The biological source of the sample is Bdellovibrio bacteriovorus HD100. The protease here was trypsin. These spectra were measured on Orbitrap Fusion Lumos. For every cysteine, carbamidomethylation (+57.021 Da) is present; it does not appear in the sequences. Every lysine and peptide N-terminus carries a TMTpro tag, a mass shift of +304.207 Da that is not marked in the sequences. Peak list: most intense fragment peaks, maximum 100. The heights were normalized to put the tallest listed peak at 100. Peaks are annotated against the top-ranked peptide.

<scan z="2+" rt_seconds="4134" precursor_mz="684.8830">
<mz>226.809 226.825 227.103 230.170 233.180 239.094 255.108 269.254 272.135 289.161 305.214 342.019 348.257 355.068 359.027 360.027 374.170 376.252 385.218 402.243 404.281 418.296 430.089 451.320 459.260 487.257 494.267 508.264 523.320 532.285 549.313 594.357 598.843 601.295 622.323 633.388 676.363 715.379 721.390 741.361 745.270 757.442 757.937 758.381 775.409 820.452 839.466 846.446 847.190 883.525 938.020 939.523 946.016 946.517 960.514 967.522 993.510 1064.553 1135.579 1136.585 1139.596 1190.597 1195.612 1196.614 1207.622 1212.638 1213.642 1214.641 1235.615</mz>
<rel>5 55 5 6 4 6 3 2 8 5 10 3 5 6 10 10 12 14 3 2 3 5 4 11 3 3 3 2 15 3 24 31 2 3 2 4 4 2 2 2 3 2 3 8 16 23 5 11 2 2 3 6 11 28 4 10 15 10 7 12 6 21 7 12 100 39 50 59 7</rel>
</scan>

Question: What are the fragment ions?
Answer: b3 (594.357), y4 (549.313), b5 (820.452), y6 (775.409), b2 (523.320), y8 (993.510), b1 (376.252), int PEF (374.170), y7 (846.446), b6 (967.522), cleaved tag (305.214), y6-NH3 (758.381), y2-NH3 (272.135), a6 (939.523), a1 (348.257), y2 (289.161), p-NH3^2+ (676.363), int PEFIN (601.295), y4-NH3 (532.285), int PEFI (487.257), y3-NH3 (385.218), y3 (402.243)

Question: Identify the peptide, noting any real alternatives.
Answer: AFAPEFINR
Chance of being right: 99%
Other candidates: n/a